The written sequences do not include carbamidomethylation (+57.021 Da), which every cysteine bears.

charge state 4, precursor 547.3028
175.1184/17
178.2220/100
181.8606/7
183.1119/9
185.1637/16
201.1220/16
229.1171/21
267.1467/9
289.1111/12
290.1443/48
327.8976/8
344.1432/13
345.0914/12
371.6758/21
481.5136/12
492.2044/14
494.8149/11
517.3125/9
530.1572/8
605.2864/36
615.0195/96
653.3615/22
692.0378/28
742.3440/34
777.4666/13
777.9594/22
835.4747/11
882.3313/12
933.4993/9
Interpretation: IDDPILRVPQLAIHLSDDR (confidence 90%)
Mods: none
Molecular formula: C96H160N28O30
Theoretical neutral mass: 2185.1855 Da
Precursor error: -1.6 ppm
Explained intensity: 52%
Cleavages seen: 7 of 18
Protein match: Probable M18 family aminopeptidase 2 (apeB, I7FLC6)
Location: 140-158
Organism: Mycolicibacterium smegmatis
Observed mass: 2185.182 Da
Residues the ladder does not order: I1-D2, P4-I13, S16-D17
Interpreted peaks: 175.1184 (y1), 201.1220 (a2), 229.1171 (b2), 290.1443 (y2), 344.1432 (b3), 371.6758 (y6++), 492.2044 (y4), 605.2864 (y5), 615.0195 (y16+++), 653.3615 (y17+++), 742.3440 (y6)

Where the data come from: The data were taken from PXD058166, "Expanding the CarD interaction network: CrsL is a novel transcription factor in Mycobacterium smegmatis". The sample derives from Mycolicibacterium smegmatis. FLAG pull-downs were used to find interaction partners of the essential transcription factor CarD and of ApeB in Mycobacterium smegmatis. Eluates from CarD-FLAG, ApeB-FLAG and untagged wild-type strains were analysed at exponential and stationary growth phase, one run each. The enzyme used for digestion was trypsin. Spectra from Orbitrap Fusion Lumos, fragmentation method HCD.